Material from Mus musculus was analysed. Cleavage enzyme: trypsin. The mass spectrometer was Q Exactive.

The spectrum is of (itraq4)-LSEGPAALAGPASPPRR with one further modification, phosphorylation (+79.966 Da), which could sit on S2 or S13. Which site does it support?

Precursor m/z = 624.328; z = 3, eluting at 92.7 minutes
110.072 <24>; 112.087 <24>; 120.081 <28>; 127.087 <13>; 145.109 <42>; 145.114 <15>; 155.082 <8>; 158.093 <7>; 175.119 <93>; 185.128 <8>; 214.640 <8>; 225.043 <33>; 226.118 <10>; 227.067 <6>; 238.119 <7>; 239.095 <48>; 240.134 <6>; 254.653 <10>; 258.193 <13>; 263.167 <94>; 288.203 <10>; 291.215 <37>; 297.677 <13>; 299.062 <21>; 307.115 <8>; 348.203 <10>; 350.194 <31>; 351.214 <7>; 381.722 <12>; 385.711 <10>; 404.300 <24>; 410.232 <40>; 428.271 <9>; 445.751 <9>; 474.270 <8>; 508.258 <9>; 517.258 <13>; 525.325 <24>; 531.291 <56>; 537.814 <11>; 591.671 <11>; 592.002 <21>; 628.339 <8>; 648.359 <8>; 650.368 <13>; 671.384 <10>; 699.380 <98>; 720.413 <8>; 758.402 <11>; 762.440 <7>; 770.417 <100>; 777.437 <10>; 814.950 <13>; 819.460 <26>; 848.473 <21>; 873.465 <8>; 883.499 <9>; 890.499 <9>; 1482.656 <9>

Site = S13; peptide = (itraq4)-LSEGPAALAGPAS(ph)PPRR. Compatible with b4 at 531.291, b6 at 699.380 and b7 at 770.417: S13. Not compatible: S2.

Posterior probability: 0.99
Labelled peaks: immonium R-NH3 (112.087), internal-GP-CO (127.087), tag ion (145.109), internal-GP (155.082), y1-NH3 (158.093), y1 (175.119), internal-AL (185.128), y3^2 (214.640), internal-GPA (226.118), internal-PAA (240.134), y4-NH3^2 (254.653), b1 (258.193), y4^2 (263.167), y5-H3PO4^2 (297.677), internal-PPR (351.214), y7-H3PO4^2 (381.722), y8-H3PO4^2 (410.232), y3 (428.271), y9-H3PO4^2 (445.751), b3 (474.270), y4 (525.325), b4 (531.291), y11-H3PO4^2 (537.814), p-H3PO4^3 (591.671), p-H3PO4^3+i (592.002), b5 (628.339), y14-H3PO4^2 (650.368), a6 (671.384), b6 (699.380), y16-H3PO4^2 (758.402), y7-H3PO4 (762.440), b7 (770.417), y8-H3PO4 (819.460), b8 (883.499), y9-H3PO4 (890.499)